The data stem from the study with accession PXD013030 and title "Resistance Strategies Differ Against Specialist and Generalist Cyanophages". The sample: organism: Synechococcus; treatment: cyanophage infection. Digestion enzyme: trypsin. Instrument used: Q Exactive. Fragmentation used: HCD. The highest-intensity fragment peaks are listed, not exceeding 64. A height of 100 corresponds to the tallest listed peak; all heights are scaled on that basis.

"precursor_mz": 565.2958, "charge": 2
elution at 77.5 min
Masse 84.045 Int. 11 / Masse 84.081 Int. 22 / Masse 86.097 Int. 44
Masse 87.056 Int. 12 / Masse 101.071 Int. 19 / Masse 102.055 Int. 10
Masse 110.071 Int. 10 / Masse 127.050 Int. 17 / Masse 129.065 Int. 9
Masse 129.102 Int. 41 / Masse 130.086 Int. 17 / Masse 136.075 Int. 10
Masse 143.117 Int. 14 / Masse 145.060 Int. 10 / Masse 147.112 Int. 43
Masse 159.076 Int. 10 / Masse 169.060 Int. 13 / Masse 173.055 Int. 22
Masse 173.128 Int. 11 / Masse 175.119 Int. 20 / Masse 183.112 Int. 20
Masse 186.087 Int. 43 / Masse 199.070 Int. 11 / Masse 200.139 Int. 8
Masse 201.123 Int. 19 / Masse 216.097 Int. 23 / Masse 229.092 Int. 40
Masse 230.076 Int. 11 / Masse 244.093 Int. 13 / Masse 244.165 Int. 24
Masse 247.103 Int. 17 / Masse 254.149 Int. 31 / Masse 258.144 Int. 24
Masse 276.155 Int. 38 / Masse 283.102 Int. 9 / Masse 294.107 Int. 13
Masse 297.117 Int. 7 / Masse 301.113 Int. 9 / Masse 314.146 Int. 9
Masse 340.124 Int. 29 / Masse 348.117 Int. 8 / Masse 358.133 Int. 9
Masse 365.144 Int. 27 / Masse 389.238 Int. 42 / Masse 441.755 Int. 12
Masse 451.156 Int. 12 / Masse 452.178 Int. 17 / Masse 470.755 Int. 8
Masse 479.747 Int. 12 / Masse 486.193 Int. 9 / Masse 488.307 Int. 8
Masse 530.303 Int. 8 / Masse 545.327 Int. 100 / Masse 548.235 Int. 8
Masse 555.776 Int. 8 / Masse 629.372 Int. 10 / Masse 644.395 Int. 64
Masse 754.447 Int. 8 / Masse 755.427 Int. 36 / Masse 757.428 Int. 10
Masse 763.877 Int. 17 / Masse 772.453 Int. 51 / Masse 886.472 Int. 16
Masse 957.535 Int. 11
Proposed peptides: {"GDGQQVGVIEK": "99%"}
Formula: C47H80N14O18 | Calculated monoisotopic mass: 1128.5775 Da | Mass error: -0.4 ppm | Explained intensity: 60% | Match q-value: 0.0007 | Peptide ends: one end was not made by the enzyme | Stretches of unproven order: G1-D2
Marked peaks:
- y1, 147.112
- y2, 276.155
- y3, 389.238
- y4, 488.307
- y5, 545.327
- y6, 644.395
- y7, 772.453
- y9, 957.535
- b2, 173.055
- b3, 230.076
- b4, 358.133
- b5, 486.193
- y1-18, 129.102
- y1-17, 130.086
- y2-18, 258.144
- y7-18, 754.447
- y7-17, 755.427
- y8-18^2, 441.755
- y9-17^2, 470.755
- b4-18, 340.124
- a2, 145.060
- internal GQ, 186.087
- internal DGQ, 301.113
- internal GQQ, 314.146
- imm. E-18, 84.045
- imm. K-17, 84.081
- imm. L/I, 86.097
- imm. Q, 101.071
- imm. E, 102.055